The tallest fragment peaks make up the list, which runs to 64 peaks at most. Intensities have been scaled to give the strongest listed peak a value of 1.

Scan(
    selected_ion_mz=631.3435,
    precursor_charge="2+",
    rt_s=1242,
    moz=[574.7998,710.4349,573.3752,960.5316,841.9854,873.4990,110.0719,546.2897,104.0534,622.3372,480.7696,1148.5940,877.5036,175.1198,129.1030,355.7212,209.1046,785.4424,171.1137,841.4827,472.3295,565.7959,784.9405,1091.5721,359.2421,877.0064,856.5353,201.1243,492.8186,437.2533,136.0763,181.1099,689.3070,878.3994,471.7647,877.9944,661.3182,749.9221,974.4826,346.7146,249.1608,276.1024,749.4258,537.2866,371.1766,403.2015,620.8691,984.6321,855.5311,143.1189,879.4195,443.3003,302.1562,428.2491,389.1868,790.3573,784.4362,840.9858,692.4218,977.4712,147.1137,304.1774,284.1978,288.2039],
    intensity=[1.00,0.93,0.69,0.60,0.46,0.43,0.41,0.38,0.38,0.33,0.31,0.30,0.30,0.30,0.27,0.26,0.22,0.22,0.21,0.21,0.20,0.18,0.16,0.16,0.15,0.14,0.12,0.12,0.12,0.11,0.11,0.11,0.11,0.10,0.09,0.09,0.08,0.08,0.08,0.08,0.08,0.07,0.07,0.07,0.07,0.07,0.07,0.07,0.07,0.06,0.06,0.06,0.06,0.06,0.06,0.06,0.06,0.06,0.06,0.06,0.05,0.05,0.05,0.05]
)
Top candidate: IGMSYHTLAIR
Conf.: firm, 99%
Modifications: none
Theoretical neutral mass: 1260.6649 Da
Matched intensity: 70%
Cleavages seen: 10 of 10
Protein: Uncharacterized protein (DEACI_1604, A0A8S0WXG5)
Organism: Acididesulfobacillus acetoxydans
Neutral mass: 1260.672 Da
Peak assignments:
| m/z | ion |
|---|---|
| 574.7998 | y10(2+) |
| 710.4349 | y6 |
| 573.3752 | y5 |
| 960.5316 | y8 |
| 873.4990 | y7 |
| 110.0719 | imm(H) |
| 546.2897 | y9(2+) |
| 104.0534 | imm(M) |
| 622.3372 | precursor-H2O(2+) |
| 480.7696 | y8(2+) |
| 1148.5940 | y10 |
| 175.1198 | y1 |
| 355.7212 | y6(2+) |
| 171.1137 | b2 |
| 472.3295 | y4 |
| 565.7959 | y10-H2O(2+) |
| 1091.5721 | y9 |
| 359.2421 | y3 |
| 437.2533 | y7(2+) |
| 136.0763 | imm(Y) |
| 689.3070 | b6 |
| 471.7647 | y8-H2O(2+) |
| 661.3182 | a6 |
| 974.4826 | b9 |
| 346.7146 | y6-H2O(2+) |
| 276.1024 | internal-GMS |
| 537.2866 | y9-H2O(2+) |
| 371.1766 | b4-H2O |
| 143.1189 | a2 |
| 302.1562 | b3 |
| 428.2491 | y7-H2O(2+) |
| 389.1868 | b4 |
| 790.3573 | b7 |
| 692.4218 | y6-H2O |
| 288.2039 | y2 |

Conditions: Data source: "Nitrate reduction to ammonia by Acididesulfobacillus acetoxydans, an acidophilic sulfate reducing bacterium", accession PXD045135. The sample is from Acididesulfobacillus acetoxydans. The protease here was trypsin. MS2 spectra: HCD, acquired on Orbitrap Exploris 480.